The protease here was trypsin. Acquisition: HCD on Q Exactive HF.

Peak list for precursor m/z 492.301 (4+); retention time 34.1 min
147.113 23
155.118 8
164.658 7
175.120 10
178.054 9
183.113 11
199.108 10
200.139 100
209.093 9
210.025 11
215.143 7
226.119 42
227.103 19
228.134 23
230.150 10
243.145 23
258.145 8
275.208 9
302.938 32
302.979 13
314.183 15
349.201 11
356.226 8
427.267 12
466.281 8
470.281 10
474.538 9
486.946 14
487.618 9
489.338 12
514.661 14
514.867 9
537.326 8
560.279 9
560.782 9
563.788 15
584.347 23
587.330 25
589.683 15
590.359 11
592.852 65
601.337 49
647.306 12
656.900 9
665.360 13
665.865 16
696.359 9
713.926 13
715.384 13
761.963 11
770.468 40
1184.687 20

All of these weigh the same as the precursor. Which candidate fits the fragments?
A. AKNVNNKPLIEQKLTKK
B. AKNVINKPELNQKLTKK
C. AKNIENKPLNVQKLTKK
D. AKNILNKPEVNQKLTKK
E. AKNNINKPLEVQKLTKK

Candidate D. The b and y ion matches total 6 for A, 6 for B, 8 for C, 12 for D and 6 for E.

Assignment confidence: 99%
Fragment annotation:
m/z 147.113: y1
m/z 183.113: b2-NH3
m/z 199.108: internal-PE-CO
m/z 200.139: b2
m/z 209.093: internal-PE-H2O
m/z 227.103: internal-PE
m/z 228.134: internal-NI
m/z 230.150: internal-TK
m/z 243.145: internal-KN
m/z 275.208: y2
m/z 314.183: b3
m/z 427.267: b4
m/z 474.538: y16^4
m/z 489.338: y4
m/z 584.347: y10-NH3^2
m/z 589.683: y15^3
m/z 592.852: y10^2
m/z 656.900: y11^2
m/z 713.926: y12^2
m/z 761.963: y13-NH3^2
m/z 770.468: y13^2
m/z 1184.687: y10